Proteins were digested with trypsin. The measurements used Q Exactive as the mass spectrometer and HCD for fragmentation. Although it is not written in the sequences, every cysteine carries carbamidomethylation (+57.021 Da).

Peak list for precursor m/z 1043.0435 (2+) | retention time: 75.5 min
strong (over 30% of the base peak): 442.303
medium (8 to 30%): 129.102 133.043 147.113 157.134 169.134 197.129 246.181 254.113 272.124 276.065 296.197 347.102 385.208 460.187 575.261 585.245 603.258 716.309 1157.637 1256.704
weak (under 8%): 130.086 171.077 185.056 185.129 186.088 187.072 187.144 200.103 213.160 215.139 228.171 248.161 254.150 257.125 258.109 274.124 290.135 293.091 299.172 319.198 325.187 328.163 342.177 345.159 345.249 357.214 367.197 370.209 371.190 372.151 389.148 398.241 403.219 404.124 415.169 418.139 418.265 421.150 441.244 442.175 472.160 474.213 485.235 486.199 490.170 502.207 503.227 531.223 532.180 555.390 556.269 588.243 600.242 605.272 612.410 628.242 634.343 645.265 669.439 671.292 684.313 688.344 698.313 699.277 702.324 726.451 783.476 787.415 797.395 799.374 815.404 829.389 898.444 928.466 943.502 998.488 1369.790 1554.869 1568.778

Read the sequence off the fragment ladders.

With a charge of 2+, the precursor at m/z 1043.0435 amounts to 2084.072 Da as a neutral molecule.

Start at 19.018 (water plus a proton) and follow the y series from the C-terminus:
y1 147.113: +128.095 = K
y2 246.181: +99.068 = V
y3 345.249: +99.068 = V
y4 442.303: +97.054 = P
y5 555.390: +113.087 = L/I
y6 612.410: +57.020 = G
y? 726.451: +114.041 = a mass that would fit N, or G + G
y? 783.476: +57.025 = G
y? 943.502: +160.026 = C(+57.02)
y? 1157.637: +214.135 = a gap that could be L/I + T
y? 1256.704: +99.067 = V
y? 1369.790: +113.086 = L/I
y? 1554.869: +185.079 = a gap that could be A + N, or G + Q
MH+ exceeds the last y ion by 530.21, corresponding to an open gap

Beginning at a proton (1.007), read the b ions from the N-terminus:
b2 185.129: +184.122 = a gap that could be A + L/I
b3 345.159: +160.030 = C(+57.02)
b4 460.187: +115.028 = D
b5 531.223: +71.036 = A
b6 588.243: +57.020 = G
b7 716.309: +128.066 = Q
b8 829.389: +113.080 = L/I
b9 928.466: +99.077 = V

These steps get as far as [184.122]CDAGQLV[214.135]CG[114.041]GLPVVK, leaving the gaps open. Any L could be I.

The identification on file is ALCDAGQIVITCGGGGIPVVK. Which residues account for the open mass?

The gap of 184.122 is AL, calculated 184.121.
The gap of 214.135 is IT, calculated 214.132.
The gap of 114.041 is GG, calculated 114.043.
The peptide's calculated mass is 2084.076 Da.

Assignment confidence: very strong, 99%
Annotated peaks:
129.102 y1-H2O+
130.086 y1-NH3+
133.043 imm. C(cam)
147.113 y1+
157.134 a2+
185.129 b2+
228.171 y2-H2O+
246.181 y2+
257.125 internal AGQ
296.197 internal PVV
299.172 internal GQI
325.187 internal GGIP
345.159 b3+
345.249 y3+
347.102 internal CDA
370.209 internal AGQI
372.151 internal DAGQ
389.148 internal LCD
398.241 internal GQIV
404.124 internal CDAG
442.175 b4-H2O+
442.303 y4+
460.187 b4+
503.227 a5+
531.223 b5+
555.390 y5+
588.243 b6+
612.410 y6+
699.277 b7-NH3+
716.309 b7+
726.451 y8+
783.476 y9+
829.389 b8+
928.466 b9+
943.502 y10+
1157.637 y12+
1256.704 y13+
1369.790 y14+
1554.869 y16+